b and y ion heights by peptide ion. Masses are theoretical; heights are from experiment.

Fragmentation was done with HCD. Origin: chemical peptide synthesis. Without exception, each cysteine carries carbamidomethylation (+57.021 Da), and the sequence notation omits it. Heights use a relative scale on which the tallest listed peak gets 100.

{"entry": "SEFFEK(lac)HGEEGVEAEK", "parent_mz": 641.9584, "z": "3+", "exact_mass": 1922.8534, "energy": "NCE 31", "peaks": [[217.082, 100, "b2"], [780.862, 63, "y13++"], [947.432, 48, "y9"], [854.397, 39, "y14++"], [707.328, 34, "y12++"], [642.807, 34, "y11++"], [347.193, 27, "y3"], [1084.491, 24, "y10"], [147.113, 24, "y1"], [476.235, 18, "y4"], [542.749, 16, "y10++"], [632.325, 13, "y6"], [364.150, 12, "b3"], [276.155, 10, "y2"], [761.368, 8, "y7"], [381.187, 2, "y7++"], [918.918, 2, "y15++"], [1284.607, 1, "y11"], [890.410, 1, "y8"], [575.304, 1, "y5"], [675.286, 1, "b11++"], [288.155, 1, "y5++"], [889.381, 1, "b15++"]]}

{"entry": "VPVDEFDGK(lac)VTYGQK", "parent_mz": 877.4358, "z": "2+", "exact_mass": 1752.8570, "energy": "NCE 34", "peaks": [[197.128, 100, "b2"], [1458.675, 75, "y12"], [596.304, 72, "y5"], [952.510, 67, "y8"], [1067.537, 57, "y9"], [1557.743, 56, "y13"], [147.113, 49, "y1"], [1214.605, 48, "y10"], [332.193, 47, "y3"], [1059.499, 44, "b9"], [695.372, 36, "y6"], [495.256, 36, "y4"], [275.171, 24, "y2"], [1343.648, 24, "y11"], [802.362, 17, "b7"], [411.224, 17, "b4"]]}

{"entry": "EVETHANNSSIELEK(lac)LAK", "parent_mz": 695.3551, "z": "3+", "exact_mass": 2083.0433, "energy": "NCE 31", "peaks": [[773.477, 100, "y6"], [147.113, 98, "y1"], [902.519, 78, "y7"], [660.393, 40, "y5"], [1015.603, 35, "y8"], [218.150, 34, "y2"], [928.473, 32, "y16++"], [531.350, 30, "y4"], [331.234, 21, "y3"], [813.428, 15, "y14++"], [1069.454, 13, "b10"], [982.422, 12, "b9"], [781.348, 11, "b7"], [387.242, 11, "y6++"], [591.773, 10, "b11++"], [656.294, 9, "b12++"], [1102.635, 9, "y9"], [969.476, 8, "b17++"], [895.390, 7, "b8"], [1182.539, 7, "b11"], [491.715, 7, "b9++"], [330.700, 6, "y5++"], [777.358, 6, "b14++"], [535.231, 6, "b10++"], [1311.581, 4, "b12"], [1303.710, 3, "y11"]]}

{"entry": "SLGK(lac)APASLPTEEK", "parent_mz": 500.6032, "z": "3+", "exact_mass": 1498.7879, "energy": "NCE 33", "peaks": [[276.155, 100, "y2"], [626.351, 99, "b6"], [258.145, 88, "b3"], [147.113, 68, "y1"], [506.246, 51, "y4"], [405.198, 18, "y3"], [203.103, 11, "y3++"], [313.679, 9, "b6++"], [458.261, 9, "b4"], [402.211, 6, "y7++"], [201.123, 5, "b2"], [529.298, 4, "b5"]]}

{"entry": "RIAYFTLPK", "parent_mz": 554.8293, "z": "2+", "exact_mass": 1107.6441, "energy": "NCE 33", "peaks": [[244.166, 100, "y2"], [865.493, 50, "b7"], [752.409, 29, "b6"], [147.113, 20, "y1"], [651.361, 9, "b5"], [504.293, 7, "b4"], [357.250, 4, "y3"], [376.708, 3, "b6++"], [341.230, 2, "b3"]]}

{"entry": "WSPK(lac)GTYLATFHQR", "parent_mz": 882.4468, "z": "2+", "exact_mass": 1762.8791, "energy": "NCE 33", "peaks": [[1193.606, 100, "y10"], [745.891, 98, "y12++"], [175.119, 62, "y1"], [759.390, 42, "y6"], [1035.537, 34, "y8"], [872.474, 30, "y7"], [1490.775, 29, "y12"], [1136.585, 18, "y9"], [697.365, 17, "y11++"], [688.353, 16, "y5"], [274.119, 16, "b2"], [587.305, 13, "y4"], [440.236, 12, "y3"], [303.178, 11, "y2"], [1393.722, 11, "y11"], [1577.807, 8, "y13"]]}